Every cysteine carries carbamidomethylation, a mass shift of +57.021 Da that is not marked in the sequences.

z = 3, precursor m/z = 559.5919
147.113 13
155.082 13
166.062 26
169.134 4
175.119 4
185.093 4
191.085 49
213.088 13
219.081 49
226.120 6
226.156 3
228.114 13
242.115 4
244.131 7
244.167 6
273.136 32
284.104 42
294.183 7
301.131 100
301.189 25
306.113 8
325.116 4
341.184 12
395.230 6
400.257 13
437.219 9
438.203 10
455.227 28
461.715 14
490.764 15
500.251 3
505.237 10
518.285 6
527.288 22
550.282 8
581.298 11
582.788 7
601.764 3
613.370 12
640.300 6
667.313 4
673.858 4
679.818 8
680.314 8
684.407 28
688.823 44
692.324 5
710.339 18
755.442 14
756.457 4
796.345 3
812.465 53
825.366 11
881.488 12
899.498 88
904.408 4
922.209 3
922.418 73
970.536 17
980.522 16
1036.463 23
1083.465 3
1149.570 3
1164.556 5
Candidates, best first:
1) YHPDKNPDEGETFK (99%)
Modified residues: none
Elemental formula: C74H105N19O26
Monoisotopic mass: 1675.7478 Da
Error: +3.6 ppm
Matched intensity: 42%
Bond coverage: 12 of 13
Taxon: Zalophus californianus
Neutral mass: 1675.754 Da
Peak assignments: 147.113 (y1), 273.136 (a2), 294.183 (y2), 301.131 (b2), 341.184 (internal PDK), 395.230 (y3), 455.227 (internal PDKN), 461.715 (y8++), 505.237 (y13+++), 581.298 (y5), 582.788 (y10++), 640.300 (y11++), 667.313 (internal PDKNPD), 679.818 (y12-H2O++), 680.314 (y12-NH3++), 688.823 (y12++), 692.324 (y6-H2O), 710.339 (y6), 825.366 (y7), 904.408 (y8-H2O), 922.418 (y8), 1036.463 (y9), 1164.556 (y10)

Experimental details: Material from Zalophus californianus was analysed. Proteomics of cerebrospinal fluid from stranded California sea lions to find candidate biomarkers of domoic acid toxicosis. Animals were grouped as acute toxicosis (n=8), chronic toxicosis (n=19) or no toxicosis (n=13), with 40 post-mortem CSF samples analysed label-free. Sample conditions: material: cerebrospinal fluid; setting: stranded animals in rehabilitation, collected post-mortem. Protein digestion was performed with trypsin. Run on Orbitrap Fusion Lumos.